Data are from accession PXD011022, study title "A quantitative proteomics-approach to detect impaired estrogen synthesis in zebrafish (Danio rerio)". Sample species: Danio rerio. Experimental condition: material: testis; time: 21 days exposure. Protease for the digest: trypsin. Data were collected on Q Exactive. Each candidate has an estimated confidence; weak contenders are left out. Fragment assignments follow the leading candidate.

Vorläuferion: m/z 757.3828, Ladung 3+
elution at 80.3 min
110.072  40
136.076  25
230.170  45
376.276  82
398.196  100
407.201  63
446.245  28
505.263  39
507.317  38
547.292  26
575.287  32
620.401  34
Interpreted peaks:
376.276,y1
507.317,y2
620.401,y3
446.245,b2
575.287,b3
407.201,b5^2+
398.196,b5-18^2+
505.263,b7-18^2+
547.292,a3
110.072,H immonium
230.170,whole tag
Possible identities:
* [TMT6plex]-TDEHTLTEMSFELMK[TMT6plex] (prob. 90%)
Elemental formula: C93[13C]8H162N20[15N]2O32S2
Theoretical neutral mass: 2269.1376 Da
Precursor mass error: -4.9 ppm
Bond coverage: 6 of 14
Species: Danio rerio
Measured neutral mass: 2269.127 Da
Order not fixed by the main ion series: T1-D2, H4-T5, L6-E12